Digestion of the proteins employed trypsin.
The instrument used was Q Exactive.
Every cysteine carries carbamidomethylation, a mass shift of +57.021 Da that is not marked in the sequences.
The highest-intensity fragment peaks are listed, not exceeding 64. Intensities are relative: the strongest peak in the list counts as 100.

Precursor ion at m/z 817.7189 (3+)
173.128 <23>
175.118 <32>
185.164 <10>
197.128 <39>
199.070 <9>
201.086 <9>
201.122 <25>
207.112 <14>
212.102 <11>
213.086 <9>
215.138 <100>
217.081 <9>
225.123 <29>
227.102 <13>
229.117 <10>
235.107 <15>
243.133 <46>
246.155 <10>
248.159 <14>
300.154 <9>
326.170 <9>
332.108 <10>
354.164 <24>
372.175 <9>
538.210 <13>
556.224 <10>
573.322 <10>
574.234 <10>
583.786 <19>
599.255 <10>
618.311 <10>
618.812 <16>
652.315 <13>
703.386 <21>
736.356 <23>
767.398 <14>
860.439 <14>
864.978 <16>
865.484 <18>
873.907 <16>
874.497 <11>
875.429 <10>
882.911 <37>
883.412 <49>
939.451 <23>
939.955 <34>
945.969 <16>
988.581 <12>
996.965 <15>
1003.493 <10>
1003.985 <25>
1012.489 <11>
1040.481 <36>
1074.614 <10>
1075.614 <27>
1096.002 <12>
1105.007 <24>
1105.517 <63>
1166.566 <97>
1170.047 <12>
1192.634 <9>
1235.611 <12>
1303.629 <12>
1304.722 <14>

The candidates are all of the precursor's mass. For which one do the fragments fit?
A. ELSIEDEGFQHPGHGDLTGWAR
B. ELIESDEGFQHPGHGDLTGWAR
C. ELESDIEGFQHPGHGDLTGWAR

Candidate C: ELESDIEGFQHPGHGDLTGWAR.

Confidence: almost certain
Peak labels: y(1) +R = 175.118 | y(2) +A = 246.155 | y(6) = 703.386 | y(8) +GD = 875.429 | y(9) +H = 1012.489 | y(11) +PG = 1166.566 | y(11)^2 = 583.786 | y(12) +H = 1303.629 | y(12)^2 = 652.315 | y(16)^2 = 882.911 | y(17)^2 +I = 939.451 | y(18)^2 +D = 996.965 | y(19)^2 +S = 1040.481 | y(20)^2 +E = 1105.007 | b(2) +EL = 243.133 | b(3) +E = 372.175 | b(5) +SD = 574.234 | y(16)-18^2 = 873.907 | y(20)-18^2 = 1096.002 | b(2)-18 = 225.123 | b(3)-18 = 354.164 | b(5)-18 = 556.224 | a(2) = 215.138 | internal ES-18 = 199.070 | internal DI-28 = 201.122 | internal ES = 217.081 | internal DI = 229.117 | internal IEG = 300.154 | internal ESD = 332.108 | y(16)^2 iso1 = 883.412 | y(17)^2 iso1 = 939.955